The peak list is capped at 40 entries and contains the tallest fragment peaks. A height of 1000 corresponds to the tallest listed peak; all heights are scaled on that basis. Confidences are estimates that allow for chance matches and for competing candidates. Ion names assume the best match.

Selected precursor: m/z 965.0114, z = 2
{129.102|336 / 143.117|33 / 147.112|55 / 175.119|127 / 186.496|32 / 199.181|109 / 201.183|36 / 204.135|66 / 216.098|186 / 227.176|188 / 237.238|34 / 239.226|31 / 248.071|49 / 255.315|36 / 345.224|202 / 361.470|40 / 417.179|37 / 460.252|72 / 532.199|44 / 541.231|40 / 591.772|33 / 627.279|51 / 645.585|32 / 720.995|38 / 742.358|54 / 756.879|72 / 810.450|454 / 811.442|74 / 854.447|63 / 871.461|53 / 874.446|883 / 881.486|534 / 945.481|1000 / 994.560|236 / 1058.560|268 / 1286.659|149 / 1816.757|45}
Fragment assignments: y1 +R at 175.119, y3 +AV at 345.224, y4 +D at 460.252, y8 at 874.446, y9 +A at 945.481, y10 +I at 1058.560, b2 +II at 227.176, b8 at 871.461, y8-CH4SO at 810.450, y9-CH4SO at 881.486, a2 at 199.181, int. SQ at 216.098
Matches:
#1 IISQNSDLIAPM[+15.9949]AVDAVR (confidence 0.90)
Modifications: oxidation on M12; Formula: C82H141N23O28S; Mass error: +2.3 ppm; Explained intensity: 70%; Bonds covered: 7 of 17; Order not shown by the fragments: S3-L8, P11-V14, A16-V17

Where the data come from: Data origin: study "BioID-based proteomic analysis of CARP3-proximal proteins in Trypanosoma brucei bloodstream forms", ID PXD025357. Organism of origin: Trypanosoma brucei. Experimental condition: material: cells; time: bloodstream form. Peptides were produced with trypsin as the protease. Instrument | Q Exactive. These are deconvoluted peaks, so an ion of higher charge, the precursor included, can appear at its 1+ m/z.